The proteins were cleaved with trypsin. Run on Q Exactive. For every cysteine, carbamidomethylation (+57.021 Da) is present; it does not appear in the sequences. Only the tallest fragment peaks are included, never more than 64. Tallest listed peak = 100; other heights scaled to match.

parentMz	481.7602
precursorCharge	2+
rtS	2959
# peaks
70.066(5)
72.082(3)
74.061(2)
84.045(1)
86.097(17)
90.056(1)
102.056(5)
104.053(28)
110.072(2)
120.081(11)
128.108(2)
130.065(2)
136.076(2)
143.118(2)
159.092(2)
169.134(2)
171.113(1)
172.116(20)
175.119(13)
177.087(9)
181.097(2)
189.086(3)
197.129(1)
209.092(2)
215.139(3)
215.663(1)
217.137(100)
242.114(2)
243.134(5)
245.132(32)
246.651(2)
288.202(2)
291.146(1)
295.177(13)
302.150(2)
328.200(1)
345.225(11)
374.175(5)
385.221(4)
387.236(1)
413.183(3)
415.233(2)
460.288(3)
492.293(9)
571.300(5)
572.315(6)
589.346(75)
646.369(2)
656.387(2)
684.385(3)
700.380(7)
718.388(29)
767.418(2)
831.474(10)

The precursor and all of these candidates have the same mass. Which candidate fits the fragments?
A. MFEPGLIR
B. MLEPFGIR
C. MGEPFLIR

B, MLEPFGIR. Matching b and y ions: 3 for A, 11 for B and 3 for C.

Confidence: 99%
Fragment matches:
70.066 → Imm-P
84.045 → Imm-E-H2O
86.097 → Imm-L/I
102.056 → Imm-E
104.053 → Imm-M
120.081 → Imm-F
143.118 → int GI-CO
171.113 → int GI
175.119 → y1
215.139 → int LE-CO
217.137 → a2
243.134 → int LE
245.132 → b2
246.651 → y4 2+
288.202 → y2
295.177 → y5 2+
302.150 → int PFG
328.200 → y3-NH3
345.225 → y3
374.175 → b3
415.233 → int PFGI
492.293 → y4
572.315 → y5-NH3
589.346 → y5
700.380 → y6-H2O
718.388 → y6
831.474 → y7